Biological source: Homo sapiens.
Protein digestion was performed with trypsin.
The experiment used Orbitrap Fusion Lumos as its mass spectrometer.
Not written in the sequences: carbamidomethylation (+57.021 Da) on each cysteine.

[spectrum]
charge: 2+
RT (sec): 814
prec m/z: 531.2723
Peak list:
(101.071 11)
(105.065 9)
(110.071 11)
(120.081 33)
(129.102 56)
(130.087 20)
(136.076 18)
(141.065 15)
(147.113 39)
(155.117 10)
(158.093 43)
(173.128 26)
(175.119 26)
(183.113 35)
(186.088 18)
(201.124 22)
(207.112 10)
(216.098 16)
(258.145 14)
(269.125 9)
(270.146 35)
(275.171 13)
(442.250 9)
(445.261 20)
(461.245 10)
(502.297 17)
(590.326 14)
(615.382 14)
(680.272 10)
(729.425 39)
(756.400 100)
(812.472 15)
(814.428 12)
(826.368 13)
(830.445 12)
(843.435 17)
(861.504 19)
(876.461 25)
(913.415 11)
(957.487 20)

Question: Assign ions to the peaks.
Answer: 147.113 is y1; 275.171 is y2; 502.297 is y4; 615.382 is y5; 729.425 is y6; 876.461 is y7; 186.088 is b2; 129.102 is y1-H2O; 130.087 is y1-NH3; 258.145 is y2-NH3; 269.125 is b3-CH4SO; 158.093 is a2; 101.071 is immonium Q

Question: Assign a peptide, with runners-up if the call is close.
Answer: NAM(ox)NLNLQK
Reliability: almost certain, 99%
Also possible: nothing close

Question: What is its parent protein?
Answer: Ciliary microtubule inner protein 4 (CIMIP4, O43247), residues 255 to 263.

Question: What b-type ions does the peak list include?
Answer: b2.

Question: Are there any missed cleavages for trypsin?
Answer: Missed sites: 0.